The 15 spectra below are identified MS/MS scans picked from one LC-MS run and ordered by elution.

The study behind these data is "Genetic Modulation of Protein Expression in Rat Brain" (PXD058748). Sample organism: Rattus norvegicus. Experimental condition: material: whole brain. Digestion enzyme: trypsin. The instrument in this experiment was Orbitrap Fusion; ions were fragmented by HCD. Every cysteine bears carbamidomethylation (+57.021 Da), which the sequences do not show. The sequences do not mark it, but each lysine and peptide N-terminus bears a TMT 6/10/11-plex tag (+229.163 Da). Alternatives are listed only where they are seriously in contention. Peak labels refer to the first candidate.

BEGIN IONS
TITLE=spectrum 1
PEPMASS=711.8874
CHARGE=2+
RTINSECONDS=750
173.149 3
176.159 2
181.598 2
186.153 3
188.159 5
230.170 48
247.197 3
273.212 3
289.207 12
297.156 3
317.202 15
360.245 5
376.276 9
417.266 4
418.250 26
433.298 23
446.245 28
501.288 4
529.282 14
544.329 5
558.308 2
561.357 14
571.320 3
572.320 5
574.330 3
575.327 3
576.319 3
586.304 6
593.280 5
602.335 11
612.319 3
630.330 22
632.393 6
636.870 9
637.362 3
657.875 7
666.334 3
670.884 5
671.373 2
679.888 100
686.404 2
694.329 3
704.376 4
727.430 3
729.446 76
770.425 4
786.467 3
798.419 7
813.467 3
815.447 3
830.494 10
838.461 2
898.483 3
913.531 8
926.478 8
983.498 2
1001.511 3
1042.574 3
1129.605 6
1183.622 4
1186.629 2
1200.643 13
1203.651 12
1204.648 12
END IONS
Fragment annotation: 376.276 y(1) +K; 433.298 y(2) +G; 561.357 y(3) +Q; 632.393 y(4) +A; 729.446 y(5) +P; 830.494 y(6) +T; 317.202 b(1) +S; 446.245 b(2) +E; 593.280 b(3) +M[Oxidation]; 694.329 b(4) +T; 544.329 y(3)-NH3; 813.467 y(6)-NH3; 913.531 y(7)-CH4SO; 1042.574 y(8)-CH4SO; 529.282 b(3)-CH4SO; 630.330 b(4)-CH4SO; 798.419 b(6)-CH4SO; 926.478 b(7)-CH4SO; 983.498 b(8)-CH4SO; 289.207 a(1); 418.250 a(2); 666.334 a(4); 679.888 precursor-CH4SO++; 297.156 int(PAQ); 230.170 tag ion
What it could be:
#1 SEM[Oxidation]TPAQGK	0.99
Backbone bonds with an ion: 8 of 8 | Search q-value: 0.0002

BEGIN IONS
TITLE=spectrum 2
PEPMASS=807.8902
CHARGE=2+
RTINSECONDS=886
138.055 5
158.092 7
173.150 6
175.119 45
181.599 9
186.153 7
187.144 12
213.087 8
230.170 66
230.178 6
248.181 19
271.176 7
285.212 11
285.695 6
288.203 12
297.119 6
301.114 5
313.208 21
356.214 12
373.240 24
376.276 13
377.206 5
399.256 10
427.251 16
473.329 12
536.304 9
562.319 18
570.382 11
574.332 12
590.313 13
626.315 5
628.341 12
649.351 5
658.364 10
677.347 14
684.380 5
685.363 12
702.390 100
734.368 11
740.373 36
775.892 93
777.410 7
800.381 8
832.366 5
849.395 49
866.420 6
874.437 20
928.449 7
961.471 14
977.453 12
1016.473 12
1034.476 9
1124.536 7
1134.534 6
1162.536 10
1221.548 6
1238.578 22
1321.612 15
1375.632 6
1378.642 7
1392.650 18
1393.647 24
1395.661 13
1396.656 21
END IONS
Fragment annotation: 175.119 y(1) +R; 288.203 y(2) +I; 574.332 y(5) +GQT; 702.390 y(6) +Q; 874.437 y(8) +GD; 961.471 y(9) +S; 1124.536 y(10) +Y; 1238.578 y(11) +N; 377.206 b(1) +M[Oxidation]; 158.092 y(1)-NH3; 271.176 y(2)-NH3; 684.380 y(6)-H2O; 685.363 y(6)-NH3; 1221.548 y(11)-NH3; 427.251 b(2)-CH4SO; 590.313 b(3)-CH4SO; 677.347 b(4)-CH4SO; 734.368 b(5)-CH4SO; 849.395 b(6)-CH4SO; 977.453 b(7)-CH4SO; 1034.476 b(8)-CH4SO; 1162.536 b(9)-CH4SO; 626.315 a(3); 775.892 precursor-CH4SO++; 301.114 int(GDQ); 230.170 tag ion
What it could be:
#1 M[Oxidation]NYSGDQGQTIR	0.99
Backbone bonds with an ion: 8 of 11 | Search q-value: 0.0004

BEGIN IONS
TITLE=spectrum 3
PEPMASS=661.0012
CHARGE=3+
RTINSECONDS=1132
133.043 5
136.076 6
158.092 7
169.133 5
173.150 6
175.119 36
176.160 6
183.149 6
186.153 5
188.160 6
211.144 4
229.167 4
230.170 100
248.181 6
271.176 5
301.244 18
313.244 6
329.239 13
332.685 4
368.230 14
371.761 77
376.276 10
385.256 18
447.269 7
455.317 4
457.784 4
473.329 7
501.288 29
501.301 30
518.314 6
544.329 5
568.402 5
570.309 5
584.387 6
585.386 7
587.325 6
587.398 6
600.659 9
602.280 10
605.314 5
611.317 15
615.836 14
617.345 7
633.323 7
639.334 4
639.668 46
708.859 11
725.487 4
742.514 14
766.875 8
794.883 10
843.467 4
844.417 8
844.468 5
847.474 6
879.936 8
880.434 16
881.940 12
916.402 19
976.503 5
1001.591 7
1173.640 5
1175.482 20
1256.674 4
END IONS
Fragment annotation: 175.119 y(1) +R; 385.256 y(3) +PL; 742.514 y(4) +K; 371.761 y(4)++; 457.784 y(6)++ +GD; 1001.591 y(7) +S; 501.301 y(7)++; 1173.640 y(9) +GD; 587.325 y(9)++; 329.239 b(1) +V; 501.288 b(3) +GD; 158.092 y(1)-NH3; 271.176 y(2)-NH3; 368.230 y(3)-NH3; 725.487 y(4)-NH3; 1256.674 y(10)-CH4SO; 916.402 b(7)-CH4SO; 1175.482 b(10)-CH4SO; 301.244 a(1); 639.668 precursor-CH4SO+++; 568.402 int(KPL); 617.345 int(SGDK); 133.043 imm. C(cam); 230.170 tag ion
What it could be:
#1 VGDCM[Oxidation]GDSGDKPLR	0.99
Backbone bonds with an ion: 8 of 13 | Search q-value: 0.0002

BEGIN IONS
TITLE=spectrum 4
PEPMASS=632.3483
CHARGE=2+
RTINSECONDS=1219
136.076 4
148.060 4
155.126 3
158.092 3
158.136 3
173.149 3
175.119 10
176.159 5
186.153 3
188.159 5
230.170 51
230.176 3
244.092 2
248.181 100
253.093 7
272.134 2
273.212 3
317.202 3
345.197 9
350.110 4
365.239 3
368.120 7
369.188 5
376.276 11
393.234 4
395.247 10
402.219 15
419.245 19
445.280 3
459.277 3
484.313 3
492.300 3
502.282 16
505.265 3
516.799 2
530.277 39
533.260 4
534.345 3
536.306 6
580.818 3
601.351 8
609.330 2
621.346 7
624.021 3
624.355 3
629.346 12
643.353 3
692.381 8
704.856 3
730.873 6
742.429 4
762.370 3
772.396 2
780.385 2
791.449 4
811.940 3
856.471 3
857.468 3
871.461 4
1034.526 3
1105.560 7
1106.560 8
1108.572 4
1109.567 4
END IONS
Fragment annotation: 175.119 y(1) +R; 643.353 y(6); 772.396 y(7) +E; 871.461 y(8) +V; 393.234 b(1) +Y; 492.300 b(2) +V; 621.346 b(3) +E; 692.381 b(4) +A; 791.449 b(5) +V; 158.092 y(1)-NH3; 272.134 y(2)-NH3; 369.188 y(3)-NH3; 365.239 a(1); 136.076 imm. Y; 230.170 tag ion
What it could be:
#1 YVEAVSPNR	0.90
Backbone bonds with an ion: 6 of 8 | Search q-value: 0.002

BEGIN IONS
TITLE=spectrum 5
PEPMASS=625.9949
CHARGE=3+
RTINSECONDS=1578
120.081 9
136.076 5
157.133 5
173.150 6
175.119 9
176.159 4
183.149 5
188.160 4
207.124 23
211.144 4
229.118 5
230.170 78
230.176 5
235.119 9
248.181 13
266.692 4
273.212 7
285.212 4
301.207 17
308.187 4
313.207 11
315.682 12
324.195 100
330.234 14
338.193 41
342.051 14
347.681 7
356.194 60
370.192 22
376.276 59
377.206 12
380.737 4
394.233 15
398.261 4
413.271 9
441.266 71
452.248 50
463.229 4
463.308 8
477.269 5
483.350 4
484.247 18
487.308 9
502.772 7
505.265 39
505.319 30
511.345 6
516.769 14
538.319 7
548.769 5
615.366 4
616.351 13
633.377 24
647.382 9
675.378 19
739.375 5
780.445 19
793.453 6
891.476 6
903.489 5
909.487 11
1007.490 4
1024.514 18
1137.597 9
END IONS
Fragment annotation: 376.276 y(1) +K; 505.319 y(2) +E; 633.377 y(3) +Q; 780.445 y(4) +F; 909.487 y(5) +E; 1024.514 y(6) +D; 1137.597 y(7) +L; 377.206 b(1) +M[Oxidation]; 505.265 b(2) +Q; 739.375 b(4) +PH; 370.192 b(4)++; 484.247 b(6)++ +LD; 548.769 b(7)++ +E; 487.308 y(2)-H2O; 615.366 y(3)-H2O; 616.351 y(3)-NH3; 308.187 y(3)-H2O++; 891.476 y(5)-H2O; 1007.490 y(6)-NH3; 441.266 b(2)-CH4SO; 538.319 b(3)-CH4SO; 675.378 b(4)-CH4SO; 903.489 b(6)-CH4SO; 477.269 a(2); 463.229 int(PHLD); 120.081 imm. F; 230.170 tag ion
What it could be:
#1 M[Oxidation]QPHLDEFQEK	0.99
Backbone bonds with an ion: 9 of 10 | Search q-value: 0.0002

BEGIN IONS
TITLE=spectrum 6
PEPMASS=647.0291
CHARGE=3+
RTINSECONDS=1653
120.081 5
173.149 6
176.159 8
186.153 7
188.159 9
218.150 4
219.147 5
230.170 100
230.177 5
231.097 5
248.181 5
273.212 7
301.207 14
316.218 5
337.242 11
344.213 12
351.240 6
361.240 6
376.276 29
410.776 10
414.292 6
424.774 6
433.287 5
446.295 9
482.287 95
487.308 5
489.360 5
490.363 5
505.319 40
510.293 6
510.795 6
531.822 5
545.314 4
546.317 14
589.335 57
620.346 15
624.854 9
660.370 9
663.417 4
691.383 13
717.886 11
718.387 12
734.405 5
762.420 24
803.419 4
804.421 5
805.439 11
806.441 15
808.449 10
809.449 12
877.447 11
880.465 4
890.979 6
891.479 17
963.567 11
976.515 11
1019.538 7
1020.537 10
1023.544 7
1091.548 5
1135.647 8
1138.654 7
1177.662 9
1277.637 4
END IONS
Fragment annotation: 376.276 y(1) +K; 505.319 y(2) +E; 620.346 y(3) +D; 691.383 y(4) +A; 762.420 y(5) +A; 877.447 y(6) +D; 976.515 y(7) +V; 1091.548 y(8) +D; 344.213 b(1) +N; 351.240 b(2)++ +K; 424.774 b(3)++ +F; 963.567 b(4) +D; 482.287 b(4)++; 531.822 b(5)++ +V; 1177.662 b(6) +D; 589.335 b(6)++; 624.854 b(7)++ +A; 660.370 b(8)++ +A; 717.886 b(9)++ +D; 487.308 y(2)-H2O; 316.218 a(1); 120.081 imm. F; 230.170 tag ion; 718.387 b(9)++ 13C
What it could be:
#1 NKFDVDAADEK	0.99
Backbone bonds with an ion: 10 of 10 | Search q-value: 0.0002

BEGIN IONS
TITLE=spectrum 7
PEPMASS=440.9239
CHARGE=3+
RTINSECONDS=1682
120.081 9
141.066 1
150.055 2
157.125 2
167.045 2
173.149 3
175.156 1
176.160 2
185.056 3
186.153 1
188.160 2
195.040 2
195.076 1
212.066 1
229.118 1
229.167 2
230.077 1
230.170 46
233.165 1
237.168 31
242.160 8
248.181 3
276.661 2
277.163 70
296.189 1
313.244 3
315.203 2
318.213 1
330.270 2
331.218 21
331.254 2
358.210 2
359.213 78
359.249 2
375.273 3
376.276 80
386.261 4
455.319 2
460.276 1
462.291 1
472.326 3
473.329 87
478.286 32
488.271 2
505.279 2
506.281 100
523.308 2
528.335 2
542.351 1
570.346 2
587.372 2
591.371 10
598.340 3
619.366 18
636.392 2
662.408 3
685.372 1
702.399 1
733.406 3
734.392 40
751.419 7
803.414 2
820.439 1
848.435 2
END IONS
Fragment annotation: 376.276 y(1) +K; 473.329 y(2) +P; 237.168 y(2)++; 587.372 y(3) +N; 702.399 y(4) +D; 359.213 b(1) +E; 506.281 b(2) +F; 619.366 b(3) +I; 734.392 b(4) +D; 848.435 b(5) +N; 359.249 y(1)-NH3; 455.319 y(2)-H2O; 570.346 y(3)-NH3; 685.372 y(4)-NH3; 488.271 b(2)-H2O; 331.218 a(1); 478.286 a(2); 591.371 a(3); 820.439 a(5); 229.118 int(ID); 230.077 int(DN); 120.081 imm. F; 230.170 tag ion
What it could be:
#1 EFIDNPK	0.98
Backbone bonds with an ion: 6 of 6 | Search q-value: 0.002

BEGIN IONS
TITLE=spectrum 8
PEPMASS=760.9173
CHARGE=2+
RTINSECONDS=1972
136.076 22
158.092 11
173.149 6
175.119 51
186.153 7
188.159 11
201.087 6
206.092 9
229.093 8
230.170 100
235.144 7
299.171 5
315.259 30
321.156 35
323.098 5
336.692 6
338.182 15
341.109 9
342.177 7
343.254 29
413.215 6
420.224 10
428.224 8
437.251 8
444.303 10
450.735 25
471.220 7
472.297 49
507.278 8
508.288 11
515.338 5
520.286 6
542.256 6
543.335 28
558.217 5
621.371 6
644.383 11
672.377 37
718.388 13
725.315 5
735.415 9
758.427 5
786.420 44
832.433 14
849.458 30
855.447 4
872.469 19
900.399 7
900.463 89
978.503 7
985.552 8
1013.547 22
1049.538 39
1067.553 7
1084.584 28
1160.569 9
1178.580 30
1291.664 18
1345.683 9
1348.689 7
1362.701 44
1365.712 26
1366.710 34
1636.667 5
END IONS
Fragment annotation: 175.119 y(1) +R; 338.182 y(2) +Y; 437.251 y(3) +V; 508.288 y(4) +A; 621.371 y(5) +L; 735.415 y(6) +N; 849.458 y(7) +N; 978.503 y(8) +E; 1049.538 y(9) +A; 1178.580 y(10) +E; 343.254 b(1) +L; 472.297 b(2) +E; 543.335 b(3) +A; 672.377 b(4) +E; 786.420 b(5) +N; 900.463 b(6) +N; 1013.547 b(7) +L; 1084.584 b(8) +A; 158.092 y(1)-NH3; 321.156 y(2)-NH3; 420.224 y(3)-NH3; 718.388 y(6)-NH3; 832.433 y(7)-NH3; 1160.569 y(10)-H2O; 1067.553 b(8)-NH3; 315.259 a(1); 444.303 a(2); 515.338 a(3); 644.383 a(4); 758.427 a(5); 872.469 a(6); 985.552 a(7); 201.087 int(EA); 229.093 int(NN); 299.171 int(NLA); 342.177 int(NNL); 413.215 int(NNLA); 471.220 int(ENNL); 136.076 imm. Y; 230.170 tag ion
What it could be:
#1 LEAENNLAVYR	0.99
Backbone bonds with an ion: 10 of 10 | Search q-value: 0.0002

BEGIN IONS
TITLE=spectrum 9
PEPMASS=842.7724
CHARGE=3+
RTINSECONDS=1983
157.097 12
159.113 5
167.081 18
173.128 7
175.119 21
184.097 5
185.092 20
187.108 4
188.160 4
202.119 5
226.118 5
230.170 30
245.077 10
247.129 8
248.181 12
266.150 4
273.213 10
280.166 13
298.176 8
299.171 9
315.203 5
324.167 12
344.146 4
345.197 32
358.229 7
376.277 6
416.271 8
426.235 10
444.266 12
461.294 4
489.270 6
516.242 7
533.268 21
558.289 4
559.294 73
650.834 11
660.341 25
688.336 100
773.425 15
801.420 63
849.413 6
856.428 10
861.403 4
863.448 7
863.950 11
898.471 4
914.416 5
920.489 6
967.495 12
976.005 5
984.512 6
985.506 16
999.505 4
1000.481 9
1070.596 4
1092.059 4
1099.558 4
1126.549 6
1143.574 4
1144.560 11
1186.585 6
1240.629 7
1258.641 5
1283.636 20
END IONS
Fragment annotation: 175.119 y(1) +R; 533.268 y(5); 650.834 y(13)++; 863.448 y(17)++; 984.512 y(19)++ +EL; 345.197 b(1) +D; 444.266 b(2) +V; 559.294 b(3) +D; 688.336 b(4) +E; 801.420 b(5) +L; 898.471 b(6) +P; 985.506 b(7) +S; 516.242 y(5)-NH3; 856.428 y(8)-NH3; 999.505 y(10)-H2O; 1000.481 y(10)-NH3; 1099.558 y(11)-NH3; 1186.585 y(12)-NH3; 1283.636 y(13)-NH3; 976.005 y(19)-NH3++; 967.495 b(7)-H2O; 416.271 a(2); 660.341 a(4); 773.425 a(5); 157.097 int(VG); 159.113 int(SV-CO); 167.081 int(PS-H2O); 185.092 int(PS); 187.108 int(SV); 226.118 int(QP); 245.077 int(DE); 280.166 int(LPS-H2O); 298.176 int(LPS); 344.146 int(VDE); 426.235 int(PSLQ); 230.170 tag ion; 863.950 y(17)++ 13C
What it could be:
#1 DVDELPSLQPSVGSPSRPSSSR	0.90
Backbone bonds with an ion: 10 of 21 | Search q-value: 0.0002

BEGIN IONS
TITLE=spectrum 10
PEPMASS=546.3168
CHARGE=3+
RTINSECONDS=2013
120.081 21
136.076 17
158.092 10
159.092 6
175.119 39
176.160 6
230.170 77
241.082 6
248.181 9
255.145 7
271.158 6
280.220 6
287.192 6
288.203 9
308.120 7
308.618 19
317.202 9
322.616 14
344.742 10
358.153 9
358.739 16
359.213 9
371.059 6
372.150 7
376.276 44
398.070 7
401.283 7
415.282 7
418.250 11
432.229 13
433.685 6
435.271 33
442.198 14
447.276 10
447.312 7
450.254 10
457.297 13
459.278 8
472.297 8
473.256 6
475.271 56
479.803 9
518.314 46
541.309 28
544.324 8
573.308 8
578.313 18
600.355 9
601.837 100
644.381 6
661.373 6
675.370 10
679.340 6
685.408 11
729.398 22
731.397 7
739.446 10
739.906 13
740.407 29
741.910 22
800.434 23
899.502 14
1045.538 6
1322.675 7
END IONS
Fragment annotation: 175.119 y(1) +R; 288.203 y(2) +I; 435.271 y(3) +F; 679.340 y(5) +ED; 358.739 b(2)++ +KE; 415.282 b(3)++ +L; 479.803 b(4)++ +E; 544.324 b(5)++ +E; 601.837 b(6)++ +D; 675.370 b(7)++ +F; 158.092 y(1)-NH3; 418.250 y(3)-NH3; 120.081 imm. F; 230.170 tag ion
What it could be:
#1 KELEEDFIR	0.99
Backbone bonds with an ion: 7 of 8 | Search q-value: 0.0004

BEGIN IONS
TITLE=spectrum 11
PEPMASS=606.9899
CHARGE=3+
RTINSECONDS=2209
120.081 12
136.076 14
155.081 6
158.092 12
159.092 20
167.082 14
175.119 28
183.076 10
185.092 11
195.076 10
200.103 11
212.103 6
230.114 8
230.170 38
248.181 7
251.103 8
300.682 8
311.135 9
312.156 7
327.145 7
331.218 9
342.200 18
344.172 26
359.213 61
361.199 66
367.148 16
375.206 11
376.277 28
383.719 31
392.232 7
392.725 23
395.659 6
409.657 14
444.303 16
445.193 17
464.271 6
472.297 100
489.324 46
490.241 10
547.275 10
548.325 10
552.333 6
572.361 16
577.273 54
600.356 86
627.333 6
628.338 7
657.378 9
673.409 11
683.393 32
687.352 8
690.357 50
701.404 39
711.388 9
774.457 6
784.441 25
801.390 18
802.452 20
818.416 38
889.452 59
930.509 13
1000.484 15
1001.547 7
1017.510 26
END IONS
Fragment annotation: 175.119 y(1) +R; 361.199 y(2) +W; 490.241 y(3) +E; 577.273 y(4) +S; 690.357 y(5) +L; 818.416 y(6) +Q; 889.452 y(7) +A; 1017.510 y(8) +Q; 359.213 b(1) +E; 472.297 b(2) +L; 600.356 b(3) +Q; 701.404 b(4) +T; 802.452 b(5) +T; 930.509 b(6) +Q; 1001.547 b(7) +A; 158.092 y(1)-NH3; 344.172 y(2)-NH3; 801.390 y(6)-NH3; 1000.484 y(8)-NH3; 683.393 b(4)-H2O; 784.441 b(5)-H2O; 331.218 a(1); 444.303 a(2); 572.361 a(3); 673.409 a(4); 774.457 a(5); 200.103 int(QA); 212.103 int(QT-H2O); 230.114 int(QT); 159.092 imm. W; 230.170 tag ion
What it could be:
#1 ELQTTQAQLSEWR	0.99
Backbone bonds with an ion: 12 of 12 | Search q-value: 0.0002

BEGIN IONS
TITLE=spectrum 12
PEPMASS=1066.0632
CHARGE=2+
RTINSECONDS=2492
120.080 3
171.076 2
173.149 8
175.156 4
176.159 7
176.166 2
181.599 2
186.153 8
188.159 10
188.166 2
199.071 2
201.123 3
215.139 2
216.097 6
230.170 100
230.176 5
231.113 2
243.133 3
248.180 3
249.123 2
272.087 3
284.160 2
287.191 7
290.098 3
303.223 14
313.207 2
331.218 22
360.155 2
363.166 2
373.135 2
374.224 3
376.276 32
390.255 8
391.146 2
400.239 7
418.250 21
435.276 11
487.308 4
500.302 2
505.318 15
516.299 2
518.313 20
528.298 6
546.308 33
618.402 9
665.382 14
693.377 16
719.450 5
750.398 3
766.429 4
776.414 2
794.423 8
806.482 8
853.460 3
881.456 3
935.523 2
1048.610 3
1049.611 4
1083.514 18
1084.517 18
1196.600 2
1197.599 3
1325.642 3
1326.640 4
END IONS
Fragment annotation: 376.276 y(1) +K; 505.318 y(2) +E; 618.402 y(3) +L; 719.450 y(4) +T; 806.482 y(5) +S; 935.523 y(6) +E; 1048.610 y(7) +L; 331.218 b(1) +T; 418.250 b(2) +S; 546.308 b(3) +Q; 693.377 b(4) +F; 794.423 b(5) +T; 881.456 b(6) +S; 1083.514 b(8) +SD; 1196.600 b(9) +L; 1325.642 b(10) +E; 487.308 y(2)-H2O; 516.299 y(7)-NH3++; 400.239 b(2)-H2O; 528.298 b(3)-H2O; 776.414 b(5)-H2O; 303.223 a(1); 390.255 a(2); 518.313 a(3); 665.382 a(4); 766.429 a(5); 853.460 a(6); 215.139 int(TL); 216.097 int(SQ); 231.113 int(FT-H2O); 243.133 int(LE); 249.123 int(FT); 272.087 int(SSD-H2O); 290.098 int(SSD); 363.166 int(SQF); 391.146 int(TSSD); 120.080 imm. F; 230.170 tag ion; 1049.611 y(7) 13C; 1084.517 b(8) 13C; 1197.599 b(9) 13C; 1326.640 b(10) 13C
What it could be:
#1 TSQFTSSDLESTLEK	0.99
Backbone bonds with an ion: 13 of 14 | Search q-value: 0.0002

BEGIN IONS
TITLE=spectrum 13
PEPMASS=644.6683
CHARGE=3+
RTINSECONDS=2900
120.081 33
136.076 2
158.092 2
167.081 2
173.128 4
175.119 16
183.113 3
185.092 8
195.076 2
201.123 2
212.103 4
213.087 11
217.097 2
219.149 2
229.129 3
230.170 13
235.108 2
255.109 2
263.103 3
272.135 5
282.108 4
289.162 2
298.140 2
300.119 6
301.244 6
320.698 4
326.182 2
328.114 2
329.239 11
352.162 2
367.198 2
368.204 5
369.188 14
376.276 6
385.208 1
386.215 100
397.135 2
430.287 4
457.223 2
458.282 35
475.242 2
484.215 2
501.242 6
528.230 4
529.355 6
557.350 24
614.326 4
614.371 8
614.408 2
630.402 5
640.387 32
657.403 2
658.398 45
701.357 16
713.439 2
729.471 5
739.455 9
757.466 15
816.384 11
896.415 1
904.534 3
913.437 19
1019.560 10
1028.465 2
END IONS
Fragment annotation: 175.119 y(1) +R; 289.162 y(2) +N; 386.215 y(3) +P; 501.242 y(4) +D; 614.326 y(5) +L; 701.357 y(6) +S; 816.384 y(7) +D; 913.437 y(8) +P; 457.223 y(8)++; 1028.465 y(9) +D; 329.239 b(1) +V; 458.282 b(2) +E; 557.350 b(3) +V; 658.398 b(4) +T; 757.466 b(5) +V; 904.534 b(6) +F; 1019.560 b(7) +D; 158.092 y(1)-NH3; 272.135 y(2)-NH3; 368.204 y(3)-H2O; 369.188 y(3)-NH3; 484.215 y(4)-NH3; 896.415 y(8)-NH3; 640.387 b(4)-H2O; 739.455 b(5)-H2O; 301.244 a(1); 430.287 a(2); 529.355 a(3); 630.402 a(4); 729.471 a(5); 173.128 int(VT-CO); 183.113 int(VT-H2O); 185.092 int(DP-CO); 201.123 int(VT); 212.103 int(PN); 213.087 int(DP); 235.108 int(FD-CO); 263.103 int(FD); 282.108 int(PDS-H2O); 300.119 int(PDS); 328.114 int(DPD); 528.230 int(PDSLD); 120.081 imm. F; 230.170 tag ion
What it could be:
#1 VEVTVFDPDSLDPNR	0.99
Backbone bonds with an ion: 14 of 14 | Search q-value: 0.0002

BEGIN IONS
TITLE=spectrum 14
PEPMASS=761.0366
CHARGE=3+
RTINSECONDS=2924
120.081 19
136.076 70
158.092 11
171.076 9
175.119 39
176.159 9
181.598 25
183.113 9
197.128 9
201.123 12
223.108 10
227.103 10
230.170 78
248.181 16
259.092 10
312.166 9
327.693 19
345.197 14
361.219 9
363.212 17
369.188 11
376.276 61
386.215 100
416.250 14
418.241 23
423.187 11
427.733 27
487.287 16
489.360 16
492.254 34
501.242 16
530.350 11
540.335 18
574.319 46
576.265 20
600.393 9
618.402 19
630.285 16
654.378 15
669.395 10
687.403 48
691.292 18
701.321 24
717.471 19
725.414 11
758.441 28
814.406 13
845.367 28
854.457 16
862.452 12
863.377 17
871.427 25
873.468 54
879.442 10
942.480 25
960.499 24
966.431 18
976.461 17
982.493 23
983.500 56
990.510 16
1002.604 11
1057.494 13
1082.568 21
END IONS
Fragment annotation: 175.119 y(1) +R; 386.215 y(4) +GPG; 501.242 y(5) +D; 630.285 y(6) +E; 701.321 y(7) +A; 814.406 y(8) +L; 871.427 y(9) +G; 1057.494 y(11) +DA; 416.250 b(1) +W; 487.287 b(2) +A; 574.319 b(3) +S; 687.403 b(4) +L; 758.441 b(5) +A; 873.468 b(6) +D; 960.499 b(7) +S; 158.092 y(1)-NH3; 312.166 y(3)-NH3; 369.188 y(4)-NH3; 669.395 b(4)-H2O; 183.113 int(SL-H2O); 201.123 int(SL); 136.076 imm. Y; 230.170 tag ion
What it could be:
#1 WASLADSYTDAGLAEDGPGR	0.99
Backbone bonds with an ion: 15 of 19 | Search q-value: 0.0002

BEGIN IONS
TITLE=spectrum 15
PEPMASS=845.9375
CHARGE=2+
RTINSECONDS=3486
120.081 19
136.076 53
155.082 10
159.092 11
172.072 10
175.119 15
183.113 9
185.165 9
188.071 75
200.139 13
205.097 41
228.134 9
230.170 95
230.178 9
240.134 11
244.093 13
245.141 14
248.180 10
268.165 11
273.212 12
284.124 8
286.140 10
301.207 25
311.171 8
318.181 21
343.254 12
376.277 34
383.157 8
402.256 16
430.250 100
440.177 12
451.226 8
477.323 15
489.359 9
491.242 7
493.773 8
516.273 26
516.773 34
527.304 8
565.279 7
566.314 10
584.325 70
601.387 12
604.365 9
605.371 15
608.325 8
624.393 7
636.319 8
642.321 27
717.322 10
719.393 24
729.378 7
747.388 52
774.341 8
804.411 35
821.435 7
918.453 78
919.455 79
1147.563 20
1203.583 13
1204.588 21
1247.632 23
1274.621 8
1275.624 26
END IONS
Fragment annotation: 205.097 y(1) +W; 318.181 y(2) +L; 301.207 b(1) +A; 430.250 b(2) +E; 527.304 b(3) +P; 584.325 b(4) +G; 747.388 b(5) +Y; 804.411 b(6) +G; 918.453 b(7) +N; 1203.583 b(10) +LDG; 1274.621 b(11) +A; 642.321 y(6)-H2O; 566.314 b(4)-H2O; 729.378 b(5)-H2O; 273.212 a(1); 402.256 a(2); 719.393 a(5); 155.082 int(PG); 172.072 int(GN); 200.139 int(NL-CO); 228.134 int(NL); 244.093 int(DGA); 284.124 int(EPG); 286.140 int(LDG); 136.076 imm. Y; 159.092 imm. W; 230.170 tag ion; 919.455 b(7) 13C
What it could be:
#1 AEPGYGNLDGAVLW	0.99
Backbone bonds with an ion: 11 of 13 | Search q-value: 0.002